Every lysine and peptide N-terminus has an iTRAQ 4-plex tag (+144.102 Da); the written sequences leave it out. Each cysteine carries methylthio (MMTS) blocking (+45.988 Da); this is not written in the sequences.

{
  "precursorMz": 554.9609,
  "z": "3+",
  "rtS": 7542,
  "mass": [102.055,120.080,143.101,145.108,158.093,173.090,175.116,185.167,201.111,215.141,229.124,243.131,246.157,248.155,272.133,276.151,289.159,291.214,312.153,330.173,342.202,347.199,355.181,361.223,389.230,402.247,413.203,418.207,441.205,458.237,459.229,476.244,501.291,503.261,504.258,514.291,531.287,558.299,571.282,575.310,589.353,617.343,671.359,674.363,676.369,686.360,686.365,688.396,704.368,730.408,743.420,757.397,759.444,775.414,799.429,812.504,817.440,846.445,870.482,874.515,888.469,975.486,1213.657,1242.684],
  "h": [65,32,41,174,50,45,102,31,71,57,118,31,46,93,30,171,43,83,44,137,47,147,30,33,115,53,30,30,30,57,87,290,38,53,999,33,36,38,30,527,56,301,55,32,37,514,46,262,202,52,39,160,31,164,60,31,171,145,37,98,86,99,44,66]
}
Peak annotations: 175.12 is y1 +R, 246.16 is y2 +A, 347.20 is y3 +T, 476.24 is y4 +E, 575.31 is y5 +V, 688.40 is y6 +I, 817.44 is y7 +E, 888.47 is y8 +A, 276.15 is b1 +M, 389.23 is b2 +L, 504.26 is b3 +D, 617.34 is b4 +I, 704.37 is b5 +S, 775.41 is b6 +A, 846.45 is b7 +A, 975.49 is b8 +E, 158.09 is y1-NH3, 229.12 is y2-NH3, 330.17 is y3-NH3, 458.24 is y4-H2O, 459.23 is y4-NH3, 558.30 is y5-NH3, 671.36 is y6-NH3, 799.43 is y7-H2O, 870.48 is y8-H2O, 686.37 is b5-H2O, 757.40 is b6-H2O, 248.16 is a1, 173.09 is internal TA, 243.13 is internal EI, 342.20 is internal LDI, 102.06 is imm. E, 145.11 is intact tag
Likeliest peptide: MLDISAAEIVETAR
Estimated probability: 99%
Not ruled out: -
Molecular formula: C68[13C]3H123N18[15N]O24S; Calculated monoisotopic mass: 1661.8780 Da; Mass error: -10.3 ppm; Protein match: Small ribosomal subunit protein uS10 (rpsJ, B5ELX8); Residues: 17-30; Order not fixed by the main ion series: none

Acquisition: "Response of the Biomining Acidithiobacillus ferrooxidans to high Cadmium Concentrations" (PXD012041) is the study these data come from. organism=Acidithiobacillus ferrooxidans ATCC 53993. Experimental condition: strain: ATCC 53993; material: cells; itraq mix: control (114), adapted to 100 mM CdSO4 (115), 60 min shock in 75 mM CdSO4 (116). The peptides result from digestion with trypsin. The instrument was TripleTOF 5600.